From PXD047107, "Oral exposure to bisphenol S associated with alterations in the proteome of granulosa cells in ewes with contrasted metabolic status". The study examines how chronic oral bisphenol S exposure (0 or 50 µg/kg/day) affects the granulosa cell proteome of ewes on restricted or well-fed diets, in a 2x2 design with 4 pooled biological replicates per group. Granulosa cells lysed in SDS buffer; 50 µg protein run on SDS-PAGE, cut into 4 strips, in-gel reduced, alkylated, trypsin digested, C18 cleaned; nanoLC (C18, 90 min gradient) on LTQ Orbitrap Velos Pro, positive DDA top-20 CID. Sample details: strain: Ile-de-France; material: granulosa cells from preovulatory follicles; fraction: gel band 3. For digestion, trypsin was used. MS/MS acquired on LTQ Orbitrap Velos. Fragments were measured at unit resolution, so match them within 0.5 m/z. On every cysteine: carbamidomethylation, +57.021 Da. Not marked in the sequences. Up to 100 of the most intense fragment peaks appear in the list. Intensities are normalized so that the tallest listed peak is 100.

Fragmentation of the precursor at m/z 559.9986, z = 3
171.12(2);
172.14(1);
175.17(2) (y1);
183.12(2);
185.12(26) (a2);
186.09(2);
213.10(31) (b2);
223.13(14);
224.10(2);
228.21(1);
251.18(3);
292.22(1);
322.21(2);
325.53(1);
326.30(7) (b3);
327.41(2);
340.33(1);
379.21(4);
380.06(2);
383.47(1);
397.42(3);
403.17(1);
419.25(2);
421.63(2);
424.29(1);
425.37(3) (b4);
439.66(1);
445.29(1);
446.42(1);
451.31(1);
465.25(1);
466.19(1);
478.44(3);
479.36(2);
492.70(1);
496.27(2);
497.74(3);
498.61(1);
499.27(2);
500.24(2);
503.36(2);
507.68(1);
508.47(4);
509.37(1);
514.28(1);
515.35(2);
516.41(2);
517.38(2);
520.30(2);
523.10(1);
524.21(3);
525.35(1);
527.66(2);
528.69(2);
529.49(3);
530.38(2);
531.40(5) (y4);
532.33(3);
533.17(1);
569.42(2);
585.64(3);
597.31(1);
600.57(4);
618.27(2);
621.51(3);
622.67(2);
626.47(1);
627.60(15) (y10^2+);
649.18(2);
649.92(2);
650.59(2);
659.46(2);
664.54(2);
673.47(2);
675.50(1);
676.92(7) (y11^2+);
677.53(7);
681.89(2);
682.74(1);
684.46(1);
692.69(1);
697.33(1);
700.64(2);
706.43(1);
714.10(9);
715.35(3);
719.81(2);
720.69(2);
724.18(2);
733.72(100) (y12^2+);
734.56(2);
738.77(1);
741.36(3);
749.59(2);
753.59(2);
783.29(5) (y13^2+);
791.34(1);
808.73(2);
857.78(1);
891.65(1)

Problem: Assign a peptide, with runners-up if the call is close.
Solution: LVLVNAVYFKGLWR [98%]

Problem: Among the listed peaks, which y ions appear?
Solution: y1, y4, y10, y11, y12 and y13.

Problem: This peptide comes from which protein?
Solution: Serpin family E member 2 (SERPINE2, A0AC11C3U7), residues 193 to 206; the same sequence is also encoded elsewhere (other genes: 1).

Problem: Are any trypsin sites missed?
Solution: 1 missed, following K10.

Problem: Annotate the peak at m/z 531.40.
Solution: m/z 531.40 is identified as y4, representing the last 4 residues (GLWR), charge 1+.